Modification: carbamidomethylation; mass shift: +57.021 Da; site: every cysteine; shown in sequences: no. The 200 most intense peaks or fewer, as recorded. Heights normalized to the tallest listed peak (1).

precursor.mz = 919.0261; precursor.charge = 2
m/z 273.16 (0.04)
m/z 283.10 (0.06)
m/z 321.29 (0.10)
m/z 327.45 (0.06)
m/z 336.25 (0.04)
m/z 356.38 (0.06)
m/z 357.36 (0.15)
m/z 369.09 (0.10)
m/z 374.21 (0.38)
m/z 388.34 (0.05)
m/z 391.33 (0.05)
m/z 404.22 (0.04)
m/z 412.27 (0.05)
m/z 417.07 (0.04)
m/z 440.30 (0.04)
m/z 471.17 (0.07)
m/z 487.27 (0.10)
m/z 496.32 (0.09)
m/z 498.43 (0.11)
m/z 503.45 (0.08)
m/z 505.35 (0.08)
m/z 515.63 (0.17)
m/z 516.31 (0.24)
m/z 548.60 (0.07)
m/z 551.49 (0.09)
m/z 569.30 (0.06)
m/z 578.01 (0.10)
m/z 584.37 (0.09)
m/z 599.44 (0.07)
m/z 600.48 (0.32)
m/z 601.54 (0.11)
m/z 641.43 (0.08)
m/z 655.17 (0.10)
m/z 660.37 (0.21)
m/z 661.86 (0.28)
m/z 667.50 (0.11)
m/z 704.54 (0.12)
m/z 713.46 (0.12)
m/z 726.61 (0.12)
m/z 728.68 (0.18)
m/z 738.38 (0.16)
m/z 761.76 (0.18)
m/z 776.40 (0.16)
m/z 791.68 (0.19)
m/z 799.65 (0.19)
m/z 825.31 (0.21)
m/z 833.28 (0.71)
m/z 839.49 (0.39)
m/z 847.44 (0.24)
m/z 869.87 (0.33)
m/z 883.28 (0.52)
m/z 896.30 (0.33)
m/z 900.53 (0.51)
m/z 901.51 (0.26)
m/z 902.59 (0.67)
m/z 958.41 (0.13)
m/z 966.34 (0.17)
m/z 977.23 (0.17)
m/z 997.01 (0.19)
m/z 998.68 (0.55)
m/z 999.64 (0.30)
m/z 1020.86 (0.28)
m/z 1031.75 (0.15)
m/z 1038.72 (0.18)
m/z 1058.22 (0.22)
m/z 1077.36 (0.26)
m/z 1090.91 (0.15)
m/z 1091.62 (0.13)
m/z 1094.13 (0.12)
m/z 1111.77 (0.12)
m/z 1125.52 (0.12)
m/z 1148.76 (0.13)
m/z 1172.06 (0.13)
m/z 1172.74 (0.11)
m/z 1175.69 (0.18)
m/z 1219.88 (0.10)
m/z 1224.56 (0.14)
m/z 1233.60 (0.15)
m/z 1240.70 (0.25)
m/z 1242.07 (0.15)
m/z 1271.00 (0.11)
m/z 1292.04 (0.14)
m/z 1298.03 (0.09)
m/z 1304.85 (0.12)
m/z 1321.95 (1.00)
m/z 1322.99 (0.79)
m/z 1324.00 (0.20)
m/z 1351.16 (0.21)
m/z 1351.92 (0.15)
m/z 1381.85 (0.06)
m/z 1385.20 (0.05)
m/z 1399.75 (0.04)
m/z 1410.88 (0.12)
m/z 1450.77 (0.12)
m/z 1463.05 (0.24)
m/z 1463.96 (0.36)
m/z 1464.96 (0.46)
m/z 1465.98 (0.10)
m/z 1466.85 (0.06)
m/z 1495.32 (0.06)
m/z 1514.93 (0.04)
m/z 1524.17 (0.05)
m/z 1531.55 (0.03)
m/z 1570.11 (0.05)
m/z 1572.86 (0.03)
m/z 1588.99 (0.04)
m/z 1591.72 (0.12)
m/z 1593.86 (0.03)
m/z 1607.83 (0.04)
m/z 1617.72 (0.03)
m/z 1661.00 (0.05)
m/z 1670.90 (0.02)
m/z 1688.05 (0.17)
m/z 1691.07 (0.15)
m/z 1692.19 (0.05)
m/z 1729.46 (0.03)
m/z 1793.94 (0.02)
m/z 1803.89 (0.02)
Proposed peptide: (+43.01)-ETLEPLIQAAQLLQVK
Confidence: probable
Modified residues: carbamylation on the N-terminus
Precursor error: +1.1 ppm
Matched intensity: 33%
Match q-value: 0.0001
What each peak is:
- 356.38: y3-H2O
- 374.21: y3
- 487.27: y4
- 516.31: b4
- 600.48: y5
- 601.54: y5 iso1
- 728.68: y6
- 799.65: y7
- 833.28: y15^2+
- 839.49: b7
- 998.68: y9
- 999.64: y9 iso1
- 1038.72: b9
- 1091.62: b10-H2O
- 1111.77: y10
- 1304.85: y12-NH3
- 1321.95: y12
- 1322.99: y12 iso1
- 1463.96: b13
- 1691.07: b15
- 1692.19: b15 iso1

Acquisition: Organisms in this study: Homo sapiens and Mus musculus. Sample details: method: CID, ion trap MS/MS peak list (MaxQuant). The sample was digested using trypsin. Fragment masses are of low resolution, good to about 0.5 m/z.